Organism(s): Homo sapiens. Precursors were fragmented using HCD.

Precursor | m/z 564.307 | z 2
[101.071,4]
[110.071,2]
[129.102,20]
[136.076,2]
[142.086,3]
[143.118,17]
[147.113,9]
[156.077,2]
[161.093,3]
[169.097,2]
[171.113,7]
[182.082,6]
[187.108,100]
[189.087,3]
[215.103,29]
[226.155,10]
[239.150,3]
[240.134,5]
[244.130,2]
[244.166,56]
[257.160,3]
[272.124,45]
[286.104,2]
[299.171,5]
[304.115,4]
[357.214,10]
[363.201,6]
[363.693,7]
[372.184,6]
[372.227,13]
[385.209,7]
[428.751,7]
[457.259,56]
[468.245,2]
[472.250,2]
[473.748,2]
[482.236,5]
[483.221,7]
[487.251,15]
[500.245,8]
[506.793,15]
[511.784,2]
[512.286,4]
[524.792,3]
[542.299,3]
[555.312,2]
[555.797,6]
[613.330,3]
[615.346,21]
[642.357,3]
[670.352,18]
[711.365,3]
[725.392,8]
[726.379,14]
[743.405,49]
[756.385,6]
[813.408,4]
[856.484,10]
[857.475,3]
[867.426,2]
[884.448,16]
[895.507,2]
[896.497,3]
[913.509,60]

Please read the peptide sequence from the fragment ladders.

With m/z 564.307 and charge 2+, the precursor has a neutral mass of 1126.599 Da.

Reading from the C-terminal end, the y series starts at water plus a proton (19.018):
y1 147.113: +128.095 = K
y2 244.166: +97.053 = P
y 372.227: +128.061 = a gap, perhaps Q, or A + G
y 487.251: +115.024 = D
y 615.346: +128.095 = K
y 743.405: +128.059 = Q
y 856.484: +113.079 = L/I
y 913.509: +57.025 = G
From the final y ion to the whole peptide (MH+): 214.10 = a gap, perhaps D + V

b ladder, read from the N-terminal end, beginning with a proton (1.007):
b2 215.103: +214.096 = a gap, perhaps D + V
b3 272.124: +57.021 = G
b4 385.209: +113.085 = L/I
b 756.385: +371.176 = residues left unassigned
b 813.408: +57.023 = G
b 884.448: +71.040 = A
What is left from the last b ion to MH+ less water: 225.15 = a gap, perhaps K + P

Together the steps give <gap 214.096>GLQKDGAPK, with each open stretch written as its mass. L = Leu or Ile.

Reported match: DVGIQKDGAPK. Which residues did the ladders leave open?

214.096 Da is DV, whose residues add up to 214.095.
Calculated mass 1126.598 Da; observed 1126.599 Da.

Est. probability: 0.99
Interpreted peaks:
Imm-Q	101.071
y1-H2O	129.102
int. GI-CO	143.118
y1	147.113
int. AP	169.097
int. GI	171.113
a2	187.108
b2	215.103
y2-H2O	226.155
y5(2+)	244.130
y2	244.166
int. QK	257.160
b3	272.124
y6-H2O(2+)	299.171
a4	357.214
y7-H2O(2+)	363.201
y7-NH3(2+)	363.693
y4	372.227
b4	385.209
y8(2+)	428.751
y9(2+)	457.259
y5	487.251
y10(2+)	506.793
precursor-NH3(2+)	555.797
y6	615.346
y7-H2O	725.392
y7-NH3	726.379
y7	743.405
b7	756.385
b8	813.408
y8	856.484
b9-NH3	867.426
b9	884.448
y9-H2O	895.507
y9	913.509